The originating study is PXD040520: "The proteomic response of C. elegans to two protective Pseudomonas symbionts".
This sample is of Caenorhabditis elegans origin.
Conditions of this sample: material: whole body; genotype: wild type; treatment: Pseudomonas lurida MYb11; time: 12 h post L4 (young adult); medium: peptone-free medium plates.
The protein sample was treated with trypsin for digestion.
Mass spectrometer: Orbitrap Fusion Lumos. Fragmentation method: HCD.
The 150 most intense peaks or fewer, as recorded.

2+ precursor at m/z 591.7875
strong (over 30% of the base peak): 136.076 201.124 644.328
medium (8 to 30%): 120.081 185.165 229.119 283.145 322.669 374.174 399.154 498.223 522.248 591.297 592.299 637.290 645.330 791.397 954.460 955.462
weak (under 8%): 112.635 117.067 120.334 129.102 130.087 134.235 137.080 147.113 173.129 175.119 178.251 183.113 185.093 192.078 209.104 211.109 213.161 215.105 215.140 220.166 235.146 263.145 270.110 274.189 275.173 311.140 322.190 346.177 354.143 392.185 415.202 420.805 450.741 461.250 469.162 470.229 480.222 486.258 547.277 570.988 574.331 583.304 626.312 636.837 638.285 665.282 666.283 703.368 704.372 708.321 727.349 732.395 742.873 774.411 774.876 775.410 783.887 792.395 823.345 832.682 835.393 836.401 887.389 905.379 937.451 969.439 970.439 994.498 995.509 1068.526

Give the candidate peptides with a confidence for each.
* EVYFPGDEVK, probability 0.99

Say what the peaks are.
y1+	147.113
y5+	547.277
y6+	644.328
y6++	322.669
y7+	791.397
y8+	954.460
b2+	229.119
b3+	392.185
y1-H2O+	129.102
y1-NH3+	130.087
y6-H2O+	626.312
b2-H2O+	211.109
b3-H2O+	374.174
a2+	201.124
PGD internal	270.110
YF-CO internal	283.145
YF internal	311.140
PGDE internal	399.154
PGDEV internal	498.223
Imm-F	120.081
Imm-Y	136.076
Imm-Y isotope	137.080
y6+ isotope	645.330
y7+ isotope	792.395
y8+ isotope	955.462

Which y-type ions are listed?
y1, y5, y6, y7 and y8.

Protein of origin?
Arrestin C-terminal-like domain-containing protein (arrd-14, O17983), residues 15 to 24.

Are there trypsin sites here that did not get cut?
Zero missed sites.